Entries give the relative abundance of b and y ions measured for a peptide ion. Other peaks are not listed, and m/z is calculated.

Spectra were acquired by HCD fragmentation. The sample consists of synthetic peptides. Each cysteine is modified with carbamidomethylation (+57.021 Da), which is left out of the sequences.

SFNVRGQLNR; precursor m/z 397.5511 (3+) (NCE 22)
(175.12 1) "y1"
(201.63 1) "y3 2+"
(235.11 6) "b2"
(289.16 1) "y2"
(294.17 1) "y5 2+"
(302.66 1) "b5 2+"
(349.15 1) "b3"
(372.22 3) "y6 2+"
(402.25 1) "y3"
(421.75 9) "y7 2+"
(448.22 1) "b4"
(478.77 100) "y8 2+"
(530.30 1) "y4"
(552.31 9) "y9 2+"
(587.33 1) "y5"

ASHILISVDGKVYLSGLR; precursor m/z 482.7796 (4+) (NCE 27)
(159.08 3) "b2"
(175.12 7) "y1"
(288.20 3) "y2"
(296.14 12) "b3"
(345.22 13) "y3"
(361.71 4) "b7 2+"
(402.90 3) "y11 3+"
(409.22 28) "b4"
(432.26 45) "y4"
(496.80 24) "y9 2+"
(522.30 53) "b5"
(545.34 14) "y5"
(554.31 100) "y10 2+"
(603.85 27) "y11 2+"
(610.85 15) "b12 2+"
(635.39 21) "b6"
(647.36 83) "y12 2+"
(708.40 39) "y6"
(722.42 17) "b7"
(807.47 31) "y7"

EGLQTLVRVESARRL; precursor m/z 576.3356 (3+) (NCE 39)
(132.10 10) "y1"
(187.07 96) "b2"
(222.66 2) "y3 2+"
(258.17 6) "y4 2+"
(288.20 35) "y2"
(300.16 17) "b3"
(301.69 77) "y5 2+"
(415.75 11) "y7 2+"
(444.30 2) "y3"
(493.80 12) "y8 2+"
(543.33 36) "y9 2+"
(599.87 30) "y10 2+"
(602.37 12) "y5"
(650.40 100) "y11 2+"
(714.43 85) "y12 2+"
(720.40 5) "b13 2+"
(731.42 5) "y6"
(770.97 15) "y13 2+"
(798.45 7) "b14 2+"
(799.48 28) "y14 2+"
(830.48 6) "y7"
(996.58 5) "b9"
(1125.63 9) "b10"

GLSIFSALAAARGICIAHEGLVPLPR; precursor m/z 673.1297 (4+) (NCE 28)
(171.11 16) "b2"
(175.12 1) "y1"
(241.66 2) "y4 2+"
(258.14 15) "b3"
(272.17 1) "y2"
(371.23 3) "b4"
(482.31 9) "y4"
(509.30 4) "y9 2+"
(518.30 1) "b5"
(544.81 1) "y10 2+"
(587.00 1) "y16 3+"
(601.36 1) "y11 2+"
(605.33 1) "b6"
(608.35 1) "b13 2+"
(610.68 3) "y17 3+"
(634.36 5) "y18 3+"
(672.05 7) "y19 3+"
(681.37 1) "y12 2+"
(694.46 1) "y6"
(695.73 11) "y20 3+"
(724.74 38) "y21 3+"
(751.48 6) "y7"
(766.42 1) "y14 2+"
(769.09 1) "b23 3+"
(773.76 100) "y22 3+"
(811.46 17) "y23 3+"
(840.47 48) "y24 3+"
(844.47 1) "y15 2+"
(879.99 1) "y16 2+"
(880.53 3) "y8"
(915.51 1) "y17 2+"
(951.03 2) "y18 2+"
(970.01 1) "b19 2+"
(1007.57 1) "y19 2+"
(1017.58 1) "y9"
(1055.07 1) "b21 2+"
(1086.61 1) "y21 2+"
(1088.62 1) "y10"

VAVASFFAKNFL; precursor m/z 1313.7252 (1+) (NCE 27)
(171.11 1) "b2"
(270.18 4) "b3"
(341.22 4) "b4"
(393.21 3) "y3"
(428.25 6) "b5"
(521.31 50) "y4"
(575.32 22) "b6"
(592.35 40) "y5"
(722.39 42) "b7"
(739.41 31) "y6"
(793.42 32) "b8"
(886.48 17) "y7"
(921.52 30) "b9"
(973.51 17) "y8"
(1035.56 77) "b10"
(1044.55 16) "y9"
(1143.62 10) "y10"
(1182.63 100) "b11"
(1214.66 2) "y11"

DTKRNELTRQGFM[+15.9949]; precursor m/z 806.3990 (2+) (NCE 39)
(166.05 81) "y1"
(217.08 14) "b2"
(313.12 25) "y2"
(429.23 7) "b7 2+"
(501.28 38) "b4"
(557.80 100) "b9 2+"
(615.32 32) "b5"
(621.83 28) "b10 2+"
(634.31 11) "y10 2+"
(650.34 34) "b11 2+"
(654.30 9) "y5"
(723.88 61) "b12 2+"
(744.36 71) "b6"
(748.89 76) "y12 2+"
(755.35 13) "y6"
(857.45 32) "b7"
(868.43 21) "y7"
(958.50 20) "b8"
(1111.52 18) "y9"
(1114.60 9) "b9"

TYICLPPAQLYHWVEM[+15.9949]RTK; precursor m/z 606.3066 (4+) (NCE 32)
(147.11 3) "y1"
(265.12 53) "b2"
(378.20 13) "b3"
(390.21 2) "y6 2+"
(404.26 2) "y3"
(483.25 5) "y7 2+"
(538.23 20) "b4"
(551.30 9) "y4"
(551.78 7) "y8 2+"
(558.95 9) "y13 3+"
(591.30 76) "y14 3+"
(633.31 12) "y9 2+"
(651.32 15) "b5"
(680.34 12) "y5"
(689.85 10) "y10 2+"
(729.37 3) "b12 2+"
(748.37 5) "b6"
(753.88 12) "y11 2+"
(774.39 4) "y18 3+"
(779.41 12) "y6"
(789.40 17) "y12 2+"
(822.41 7) "b13 2+"
(837.92 72) "y13 2+"
(886.45 100) "y14 2+"
(942.99 13) "y15 2+"
(965.49 14) "y7"
(1023.01 4) "y16 2+"
(1102.55 9) "y8"
(1265.61 4) "y9"